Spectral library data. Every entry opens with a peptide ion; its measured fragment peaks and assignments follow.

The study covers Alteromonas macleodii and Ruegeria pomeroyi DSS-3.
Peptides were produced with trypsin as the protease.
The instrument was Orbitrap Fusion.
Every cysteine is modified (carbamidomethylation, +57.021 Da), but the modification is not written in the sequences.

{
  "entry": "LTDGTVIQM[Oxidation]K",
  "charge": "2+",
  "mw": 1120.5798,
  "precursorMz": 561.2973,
  "peak_mz": [152.057, 152.107, 157.133, 159.076, 169.133, 171.076, 175.119, 185.128, 187.144, 189.087, 192.101, 197.128, 199.107, 201.087, 212.139, 214.155, 215.139, 217.082, 230.150, 240.134, 241.082, 242.150, 256.092, 258.144, 259.092, 274.103, 276.137, 294.148, 312.155, 327.167, 339.130, 340.197, 341.181, 355.161, 357.139, 358.208, 372.086, 373.171, 403.229, 404.195, 405.179, 422.205, 456.205, 470.224, 471.292, 486.255, 501.130, 505.130, 535.291, 569.293, 570.364, 634.359, 663.348, 671.411, 728.430, 734.387, 735.403, 792.427, 825.444, 843.455, 889.447, 907.453, 944.502, 1008.503],
  "I": [764, 2683, 933, 767, 1718, 744, 1274, 734, 10000, 883, 693, 2383, 678, 1082, 684, 683, 4724, 1671, 1268, 1011, 1473, 925, 1796, 930, 2273, 2380, 700, 4683, 867, 692, 747, 991, 2722, 1794, 1416, 1785, 1189, 1532, 770, 3413, 3242, 2322, 1066, 747, 3030, 923, 834, 720, 5151, 1044, 1794, 2249, 941, 803, 2976, 905, 1146, 3030, 779, 5693, 906, 4434, 1854, 2266],
  "annotation": ["", "", "", "int GT", "", "", "", "", "a2", "int TD-CO", "", "b2-H2O", "", "", "", "int IQ-CO", "b2", "int TD", "y2-CH4SO", "int GTV-H2O", "", "int IQ", "int TDG-H2O", "int GTV", "", "int TDG", "y2-H2O", "y2", "b3-H2O", "", "", "", "", "", "", "y3-CH4SO", "", "int DGTV", "", "y3-H2O", "y3-NH3", "y3", "", "b5-H2O", "y4-CH4SO", "", "", "", "y4", "b6-H2O", "y5-CH4SO", "y5", "", "y6-CH4SO", "y7-CH4SO", "", "y6", "y7", "", "y8-CH4SO", "y8-H2O", "y8", "y9-CH4SO", "y9"]
}
Assignment confidence: 0.99